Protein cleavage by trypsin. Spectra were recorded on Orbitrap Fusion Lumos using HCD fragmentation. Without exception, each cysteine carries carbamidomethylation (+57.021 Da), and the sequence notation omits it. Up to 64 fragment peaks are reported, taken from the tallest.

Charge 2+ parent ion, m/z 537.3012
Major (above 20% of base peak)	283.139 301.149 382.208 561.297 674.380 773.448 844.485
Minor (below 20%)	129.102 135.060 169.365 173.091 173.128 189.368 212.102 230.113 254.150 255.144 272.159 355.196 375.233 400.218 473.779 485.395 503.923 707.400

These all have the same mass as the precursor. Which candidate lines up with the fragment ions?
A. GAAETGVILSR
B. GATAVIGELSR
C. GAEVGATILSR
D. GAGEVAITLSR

Answer: B
Matched ions (b and y): 1 for A, 8 for B, 1 for C and 1 for D.

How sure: 0.99
Assigned peaks: AT internal at 173.091, b3-H2O at 212.102, b3 at 230.113, TAV-H2O internal at 254.150, TAV internal at 272.159, b4-H2O at 283.139, b4 at 301.149, y3 at 375.233, b5-H2O at 382.208, b5 at 400.218, y5 at 561.297, y6 at 674.380, y7 at 773.448, y8 at 844.485